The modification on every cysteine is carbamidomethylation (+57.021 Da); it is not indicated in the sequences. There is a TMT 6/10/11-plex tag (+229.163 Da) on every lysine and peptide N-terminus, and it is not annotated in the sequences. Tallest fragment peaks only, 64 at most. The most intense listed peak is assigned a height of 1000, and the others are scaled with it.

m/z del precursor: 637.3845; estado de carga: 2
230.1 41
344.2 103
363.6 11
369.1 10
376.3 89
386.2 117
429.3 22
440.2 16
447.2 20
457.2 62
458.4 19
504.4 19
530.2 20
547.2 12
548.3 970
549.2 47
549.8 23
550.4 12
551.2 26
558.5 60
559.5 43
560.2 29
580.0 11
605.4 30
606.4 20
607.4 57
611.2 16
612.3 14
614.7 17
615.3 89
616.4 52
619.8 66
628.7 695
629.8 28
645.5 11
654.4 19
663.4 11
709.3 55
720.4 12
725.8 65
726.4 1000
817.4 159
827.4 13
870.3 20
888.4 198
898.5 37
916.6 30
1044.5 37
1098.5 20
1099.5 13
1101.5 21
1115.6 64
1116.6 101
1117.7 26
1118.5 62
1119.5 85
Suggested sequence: RAPGDTAK
Match confidence: 0.99
Molecular formula: C49[13C]8H98N14[15N]2O16
Calculated mass: 1272.7556 Da
Precursor mass error: -0.9 ppm
Intensity explained: 70%
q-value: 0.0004
Protein: Peroxisomal biogenesis factor 19 (Pex19, Q8VCI5)
Position in protein: 53-60
Species: Mus musculus
Order taken from the database: P3-D5, T6-A7
Ions assigned:
| m/z | ion |
|---|---|
| 376.3 | y1 |
| 548.3 | y3 |
| 817.4 | y6 |
| 888.4 | y7 |
| 386.2 | b1 |
| 457.2 | b2 |
| 726.4 | b5 |
| 898.5 | b7 |
| 709.3 | b5-NH3 |
| 628.7 | prec-H2O^2 |
| 458.4 | b2 iso1 |
| 549.2 | y3 iso1 |

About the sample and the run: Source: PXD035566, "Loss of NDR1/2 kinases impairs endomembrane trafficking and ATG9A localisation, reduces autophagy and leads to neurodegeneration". Biological source: Mus musculus. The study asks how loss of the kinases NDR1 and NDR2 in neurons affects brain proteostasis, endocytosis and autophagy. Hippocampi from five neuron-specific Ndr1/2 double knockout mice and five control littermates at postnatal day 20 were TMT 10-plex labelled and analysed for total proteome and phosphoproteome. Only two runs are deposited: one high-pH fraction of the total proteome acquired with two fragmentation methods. Hippocampus lysis, trypsin digestion, TMT 10-plex labelling, pooling, C18 cleanup, sequential TiO2/Fe-NTA phosphoenrichment (flow-through for total proteome), high-pH reversed-phase fractionation; DDA on Orbitrap Eclipse with HCD MS2 or SPS MS3. Conditions of this sample: strain: C57BL/6J background; material: hippocampus; time: postnatal day 20; extract: total proteome (phospho-enrichment flow-through), high-pH reversed-phase fraction; tmt mix: 5 control and 5 Ndr1/2 double knockout hippocampi; fraction: high-pH fraction 4. The protein sample was treated with trypsin for digestion. MS2 spectra: CID, acquired on Orbitrap Eclipse. MS2 resolution: low (0.5 m/z tolerance).